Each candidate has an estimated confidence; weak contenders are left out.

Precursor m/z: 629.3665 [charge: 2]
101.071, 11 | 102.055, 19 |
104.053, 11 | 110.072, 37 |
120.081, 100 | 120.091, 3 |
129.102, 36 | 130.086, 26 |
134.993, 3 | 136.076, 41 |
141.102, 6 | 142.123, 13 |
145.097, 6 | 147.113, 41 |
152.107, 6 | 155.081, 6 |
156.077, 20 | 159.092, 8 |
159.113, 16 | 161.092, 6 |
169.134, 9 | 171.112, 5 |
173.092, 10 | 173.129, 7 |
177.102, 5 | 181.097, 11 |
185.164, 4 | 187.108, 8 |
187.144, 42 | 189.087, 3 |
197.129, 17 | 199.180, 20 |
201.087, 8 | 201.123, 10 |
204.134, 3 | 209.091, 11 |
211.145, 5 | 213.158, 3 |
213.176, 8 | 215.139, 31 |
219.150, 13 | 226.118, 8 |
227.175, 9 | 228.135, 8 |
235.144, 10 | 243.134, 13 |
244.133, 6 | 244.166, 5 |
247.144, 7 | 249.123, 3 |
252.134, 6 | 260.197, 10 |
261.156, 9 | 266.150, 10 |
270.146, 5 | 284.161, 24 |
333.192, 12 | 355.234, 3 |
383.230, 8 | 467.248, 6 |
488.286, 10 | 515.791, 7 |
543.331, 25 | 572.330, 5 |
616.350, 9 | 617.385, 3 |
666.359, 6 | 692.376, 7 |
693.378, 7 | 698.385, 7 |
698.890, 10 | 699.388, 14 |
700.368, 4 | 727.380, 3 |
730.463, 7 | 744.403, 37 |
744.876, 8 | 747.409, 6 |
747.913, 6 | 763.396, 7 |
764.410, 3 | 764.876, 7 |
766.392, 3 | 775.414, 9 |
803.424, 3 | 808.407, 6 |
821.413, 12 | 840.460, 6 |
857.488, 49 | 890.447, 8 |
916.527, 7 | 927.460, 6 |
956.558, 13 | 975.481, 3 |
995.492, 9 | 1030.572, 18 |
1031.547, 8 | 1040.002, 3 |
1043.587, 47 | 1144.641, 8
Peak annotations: y1 at 147.113; y2 at 333.192; y4 at 543.331; y6 at 744.403; y7 at 857.488; y8 at 956.558; y9 at 1043.587; y10 at 1144.641; b2 at 215.139; y1-H2O at 129.102; y1-NH3 at 130.086; y6-NH3 at 727.380; y7-NH3 at 840.460; b2-H2O at 197.129; b3-H2O at 284.161; b4-H2O at 383.230; a2 at 187.144; imm. W at 159.092
Proposed sequence: LTSVLNSPLWK
How sure: 99%
Precursor mass error: +4.4 ppm | Explained intensity: 35% | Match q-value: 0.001 | Protein match: Zinc finger ZZ-type and EF-hand domain-containing protein 1 (Zzef1, Q5SSH7) | Measured neutral mass: 1256.718 Da | Residues the ladder does not order: N6-S7, P8-L9

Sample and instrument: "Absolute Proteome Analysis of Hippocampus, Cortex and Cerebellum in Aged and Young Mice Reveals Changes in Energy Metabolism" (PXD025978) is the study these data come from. Species: Mus musculus. Sample conditions: strain: C57BL/10J; extract: SDS lysate, MED FASP LysC and trypsin digest. For digestion, trypsin was used. The instrument was Q Exactive HF, and the fragmentation method was HCD.